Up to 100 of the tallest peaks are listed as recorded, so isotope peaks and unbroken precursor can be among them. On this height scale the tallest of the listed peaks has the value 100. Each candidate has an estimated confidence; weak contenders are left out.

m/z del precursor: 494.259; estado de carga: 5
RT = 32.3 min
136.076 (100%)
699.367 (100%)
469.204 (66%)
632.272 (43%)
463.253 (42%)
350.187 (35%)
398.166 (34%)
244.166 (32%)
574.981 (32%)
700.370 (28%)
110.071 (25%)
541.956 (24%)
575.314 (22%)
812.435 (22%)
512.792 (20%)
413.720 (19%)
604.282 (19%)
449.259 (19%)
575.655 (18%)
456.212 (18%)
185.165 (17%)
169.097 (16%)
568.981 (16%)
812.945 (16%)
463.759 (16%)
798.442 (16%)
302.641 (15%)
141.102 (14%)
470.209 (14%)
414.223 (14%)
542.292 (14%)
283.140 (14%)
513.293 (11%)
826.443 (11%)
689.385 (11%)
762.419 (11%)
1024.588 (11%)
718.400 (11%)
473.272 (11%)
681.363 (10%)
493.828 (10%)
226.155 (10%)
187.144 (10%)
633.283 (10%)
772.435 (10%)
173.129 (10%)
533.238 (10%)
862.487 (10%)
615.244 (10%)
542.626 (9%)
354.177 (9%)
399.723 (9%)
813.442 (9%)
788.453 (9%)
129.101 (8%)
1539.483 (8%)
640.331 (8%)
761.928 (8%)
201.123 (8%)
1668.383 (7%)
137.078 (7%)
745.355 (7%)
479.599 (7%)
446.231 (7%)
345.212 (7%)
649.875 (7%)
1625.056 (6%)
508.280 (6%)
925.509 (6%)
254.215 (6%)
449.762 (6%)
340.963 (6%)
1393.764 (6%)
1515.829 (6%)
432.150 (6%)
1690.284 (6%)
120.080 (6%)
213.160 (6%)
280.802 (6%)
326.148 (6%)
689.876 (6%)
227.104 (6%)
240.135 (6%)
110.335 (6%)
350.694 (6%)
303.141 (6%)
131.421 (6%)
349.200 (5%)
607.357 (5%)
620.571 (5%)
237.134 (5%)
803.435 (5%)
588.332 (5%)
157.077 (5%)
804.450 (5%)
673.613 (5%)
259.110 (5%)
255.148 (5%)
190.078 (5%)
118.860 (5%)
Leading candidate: APANDYLVTSHIHLHVPEGATPK (very high)
Chemical formula: C111H171N31O33; Matched intensity: 61%; Protein match: Lon protease homolog, mitochondrial (LONP1, P36776); Position in protein: 829-851; Measured neutral mass: 2466.259 Da
Peak identities:
m/z 110.071: immonium H
m/z 129.101: y1-H2O
m/z 136.076: immonium Y
m/z 137.078: immonium Y iso1
m/z 141.102: a2
m/z 169.097: b2
m/z 173.129: internal VT-CO
m/z 185.165: internal LV-CO
m/z 201.123: internal VT
m/z 213.160: internal LV
m/z 226.155: y2-H2O
m/z 227.104: internal PE
m/z 237.134: internal HV
m/z 240.135: b3
m/z 244.166: y2
m/z 283.140: internal PAN
m/z 326.148: internal TSH
m/z 345.212: y3
m/z 350.187: y7++
m/z 354.177: b4
m/z 398.166: internal PAND
m/z 399.723: y8++
m/z 456.212: internal PEGAT
m/z 469.204: b5
m/z 470.209: b5 iso1
m/z 473.272: y5
m/z 508.280: y14+++
m/z 541.956: y15+++
m/z 542.292: y15+++ iso1
m/z 542.626: y15+++ iso2
m/z 574.981: y16+++
m/z 575.314: y16+++ iso1
m/z 615.244: b6-NH3
m/z 632.272: b6
m/z 649.875: y12++
m/z 681.363: y7-H2O
m/z 699.367: y7
m/z 700.370: y7 iso1
m/z 718.400: y13++
m/z 745.355: b7
m/z 798.442: y8
m/z 803.435: y15-H2O++
m/z 812.435: y15++

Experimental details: organism=Homo sapiens. The study builds a mass spectrometry based draft of the human proteome from many human tissues, body fluids and cell lines, with the aim of detecting as many proteins as possible, including 'missing proteins'. These runs appear to be the adopted collection in which each sample was split into about 24 fractions, each measured separately. Ions fragmented via HCD.